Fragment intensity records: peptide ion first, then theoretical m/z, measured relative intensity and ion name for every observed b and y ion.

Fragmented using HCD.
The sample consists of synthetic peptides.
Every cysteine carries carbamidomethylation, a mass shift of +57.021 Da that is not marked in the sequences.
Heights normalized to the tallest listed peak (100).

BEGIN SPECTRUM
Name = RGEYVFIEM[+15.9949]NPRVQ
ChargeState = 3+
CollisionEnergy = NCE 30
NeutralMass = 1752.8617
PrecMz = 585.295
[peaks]
752.373 = 100 = b(6)
605.304 = 73 = b(5)
499.299 = 57 = y(4)
613.342 = 41 = y(5)
147.076 = 39 = y(1)
889.420 = 34 = y(7)
760.377 = 28 = y(6)
865.457 = 26 = b(7)
506.236 = 21 = b(4)
994.499 = 14 = b(8)
1002.504 = 8 = y(8)
754.869 = 7 = b(12)++
246.145 = 6 = y(2)
402.246 = 5 = y(3)
376.690 = 4 = b(6)++
343.172 = 4 = b(3)
380.692 = 4 = y(6)++
250.153 = 4 = y(4)++
804.404 = 3 = b(13)++
END SPECTRUM

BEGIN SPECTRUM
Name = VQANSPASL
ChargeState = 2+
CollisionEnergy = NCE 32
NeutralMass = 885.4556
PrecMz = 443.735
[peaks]
132.102 = 100 = y(1)
219.134 = 83 = y(2)
500.246 = 39 = b(5)
228.134 = 37 = b(2)
299.171 = 13 = b(3)
387.224 = 13 = y(4)
668.336 = 10 = b(7)
413.214 = 8 = b(4)
474.256 = 3 = y(5)
END SPECTRUM

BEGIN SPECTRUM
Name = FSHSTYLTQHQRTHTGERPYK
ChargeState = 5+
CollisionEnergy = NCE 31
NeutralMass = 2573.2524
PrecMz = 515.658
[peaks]
580.296 = 100 = y(14)+++
503.927 = 59 = y(12)+++
617.991 = 45 = y(15)+++
672.345 = 24 = y(16)+++
755.387 = 20 = y(12)++
723.310 = 18 = b(6)
546.613 = 17 = y(13)+++
147.113 = 13 = y(1)
686.858 = 12 = y(11)++
458.241 = 10 = y(11)+++
735.038 = 8 = y(18)+++
560.246 = 8 = b(5)
372.167 = 8 = b(3)
235.108 = 8 = b(2)
425.725 = 7 = y(7)++
850.442 = 7 = y(7)
749.394 = 6 = y(6)
459.199 = 6 = b(4)
575.613 = 5 = b(14)+++
706.028 = 5 = y(17)+++
496.244 = 5 = b(12)+++
819.416 = 5 = y(13)++
622.828 = 5 = y(10)++
407.229 = 5 = y(3)
836.394 = 5 = b(7)
494.254 = 4 = y(8)++
869.940 = 4 = y(14)++
544.778 = 4 = y(9)++
310.176 = 3 = y(2)
444.211 = 2 = b(11)+++
533.254 = 2 = b(9)++
415.555 = 2 = y(10)+++
END SPECTRUM